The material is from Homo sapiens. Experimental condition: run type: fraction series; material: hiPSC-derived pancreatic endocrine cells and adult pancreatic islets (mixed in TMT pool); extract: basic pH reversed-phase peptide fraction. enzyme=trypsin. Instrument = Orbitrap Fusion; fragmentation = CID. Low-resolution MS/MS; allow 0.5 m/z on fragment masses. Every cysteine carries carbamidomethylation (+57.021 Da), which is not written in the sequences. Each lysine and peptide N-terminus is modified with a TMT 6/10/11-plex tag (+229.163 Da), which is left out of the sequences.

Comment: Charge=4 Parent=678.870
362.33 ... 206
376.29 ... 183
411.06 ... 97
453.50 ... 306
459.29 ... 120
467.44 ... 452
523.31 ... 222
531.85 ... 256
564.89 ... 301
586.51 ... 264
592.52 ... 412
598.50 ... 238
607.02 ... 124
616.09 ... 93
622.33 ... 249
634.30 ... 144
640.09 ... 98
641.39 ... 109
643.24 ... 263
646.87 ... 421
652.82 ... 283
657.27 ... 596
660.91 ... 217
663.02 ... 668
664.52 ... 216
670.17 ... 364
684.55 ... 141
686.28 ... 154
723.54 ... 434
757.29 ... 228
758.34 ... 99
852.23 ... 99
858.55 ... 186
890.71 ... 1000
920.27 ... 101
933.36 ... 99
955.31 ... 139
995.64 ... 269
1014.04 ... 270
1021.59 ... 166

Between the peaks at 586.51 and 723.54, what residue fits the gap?
The gap comes to 137.03. The residue that fits is histidine (H), residue mass 137.06.

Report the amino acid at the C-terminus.
It is lysine (K).

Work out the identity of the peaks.
  362.33 b4^2
  376.29 y1
  467.44 b6^2
  523.31 y2
  531.85 b12^3
  564.89 b13^3
  586.51 b3
  598.50 b14^3
  607.02 b9-H2O^2
  616.09 b9^2
  652.82 b15^3
  684.55 b10^2
  686.28 y3
  723.54 b4
  757.29 y4
  758.34 y4 M+1
  890.71 y13^2
  920.27 y5
  933.36 b6
  995.64 y15^2
  1014.04 b16^2
  1021.59 y6

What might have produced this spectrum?
- QLDHPLPTVHPQVTYAYM[Oxidation]K	0.99

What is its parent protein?
Serine/threonine-protein kinase mTOR (MTOR, P42345), residues 1684 to 1702.

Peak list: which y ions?
y1, y2, y3, y4, y5, y6, y13 and y15.

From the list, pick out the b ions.
b3, b4, b6, b9, b10, b12, b13, b14, b15 and b16.